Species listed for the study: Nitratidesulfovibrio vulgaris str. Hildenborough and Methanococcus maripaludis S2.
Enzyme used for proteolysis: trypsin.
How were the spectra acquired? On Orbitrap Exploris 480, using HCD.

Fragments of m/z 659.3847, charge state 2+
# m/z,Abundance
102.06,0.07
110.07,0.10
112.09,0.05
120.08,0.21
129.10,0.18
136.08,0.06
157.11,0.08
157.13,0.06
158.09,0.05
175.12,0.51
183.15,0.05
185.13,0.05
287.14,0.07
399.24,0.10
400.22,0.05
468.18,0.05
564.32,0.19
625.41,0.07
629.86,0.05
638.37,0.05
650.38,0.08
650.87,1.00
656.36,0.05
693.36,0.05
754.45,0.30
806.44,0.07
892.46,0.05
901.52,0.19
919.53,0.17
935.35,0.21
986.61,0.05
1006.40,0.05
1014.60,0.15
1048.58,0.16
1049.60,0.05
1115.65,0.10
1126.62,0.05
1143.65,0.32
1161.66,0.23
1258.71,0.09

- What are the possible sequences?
  #1 RLEILEFLER (99%)

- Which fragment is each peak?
  E immonium: 102.06
R-NH3 immonium: 112.09
F immonium: 120.08
y1-H2O: 157.11
y1-NH3: 158.09
y1: 175.12
y2-NH3: 287.14
b3: 399.24
y3-NH3: 400.22
y4: 564.32
b5: 625.41
parent-H2O^2: 650.38
parent-NH3^2: 650.87
y5: 693.36
b6: 754.45
y6: 806.44
b7: 901.52
y7: 919.53
a8: 986.61
b8: 1014.60
y8: 1048.58
a9: 1115.65
b9-NH3: 1126.62
b9: 1143.65
y9: 1161.66

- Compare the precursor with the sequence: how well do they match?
  A theoretical m/z of 659.3799 puts the error at +7.3 ppm.

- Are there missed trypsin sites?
  Missed cleavage count: 1; located after R1.

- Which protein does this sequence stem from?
  Uncharacterized protein (DVU_1251, Q72CN2, Nitratidesulfovibrio vulgaris), residues 31 to 40.